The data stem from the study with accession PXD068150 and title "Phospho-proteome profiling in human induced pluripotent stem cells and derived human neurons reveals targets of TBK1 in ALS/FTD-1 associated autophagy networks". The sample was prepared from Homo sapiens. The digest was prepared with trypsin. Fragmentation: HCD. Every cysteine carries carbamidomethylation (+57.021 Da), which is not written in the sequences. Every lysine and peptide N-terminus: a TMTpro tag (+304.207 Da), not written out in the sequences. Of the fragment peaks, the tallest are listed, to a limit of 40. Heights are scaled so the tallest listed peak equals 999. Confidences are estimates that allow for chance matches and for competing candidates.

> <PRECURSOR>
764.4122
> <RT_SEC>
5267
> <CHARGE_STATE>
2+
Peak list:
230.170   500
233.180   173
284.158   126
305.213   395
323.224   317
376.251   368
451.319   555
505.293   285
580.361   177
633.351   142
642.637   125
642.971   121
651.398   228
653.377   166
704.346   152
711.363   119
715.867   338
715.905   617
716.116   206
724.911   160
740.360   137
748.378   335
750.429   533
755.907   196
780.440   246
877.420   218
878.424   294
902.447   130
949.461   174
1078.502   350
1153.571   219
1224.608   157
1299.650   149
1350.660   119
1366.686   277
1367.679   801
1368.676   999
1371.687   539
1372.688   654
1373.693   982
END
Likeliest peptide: AEQDEAEK (prob. 0.99)
Modified residues: only the fixed ones
Elemental formula: C52[13C]14H108N12[15N]4O24
Precursor error: +1.6 ppm
Matched intensity: 23%
Bond coverage: 7 of 7
Species: Homo sapiens
Neutral mass: 1526.810 Da
Order not shown by the fragments: none
Assignments: 305.213 intact tag, 376.251 b1, 451.319 y1, 505.293 b2, 580.361 y2, 633.351 b3, 651.398 y3, 748.378 b4, 780.440 y4, 877.420 b5